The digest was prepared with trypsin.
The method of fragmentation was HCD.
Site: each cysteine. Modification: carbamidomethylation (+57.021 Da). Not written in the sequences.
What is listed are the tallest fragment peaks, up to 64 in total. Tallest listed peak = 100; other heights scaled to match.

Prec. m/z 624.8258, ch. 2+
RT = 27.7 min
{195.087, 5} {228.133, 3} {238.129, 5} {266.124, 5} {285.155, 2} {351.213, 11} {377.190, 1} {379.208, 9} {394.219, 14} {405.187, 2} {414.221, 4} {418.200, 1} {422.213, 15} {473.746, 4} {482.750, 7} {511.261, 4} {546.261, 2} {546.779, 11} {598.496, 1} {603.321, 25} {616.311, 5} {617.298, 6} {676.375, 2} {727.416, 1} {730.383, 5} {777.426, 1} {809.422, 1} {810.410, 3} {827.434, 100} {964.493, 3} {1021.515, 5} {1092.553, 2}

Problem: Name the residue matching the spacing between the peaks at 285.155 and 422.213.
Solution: The observed gap, 137.058, agrees with the residue mass of histidine (H), 137.059.

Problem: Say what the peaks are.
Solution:
195.087  int. GH
228.133  b2
266.124  int. AGH
285.155  b3
394.219  a4
414.221  y7(2+)
418.200  y3
422.213  b4
473.746  y8-H2O(2+)
482.750  y8(2+)
511.261  y9(2+)
546.261  y4
546.779  y10(2+)
616.311  parent-NH3(2+)
617.298  y5
730.383  y6
809.422  y7-H2O
810.410  y7-NH3
827.434  y7
964.493  y8
1021.515  y9
1092.553  y10

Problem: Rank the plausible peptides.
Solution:
* [Carbamyl]-IAGHPLAQNER [0.99]

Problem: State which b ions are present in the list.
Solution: b2, b3 and b4.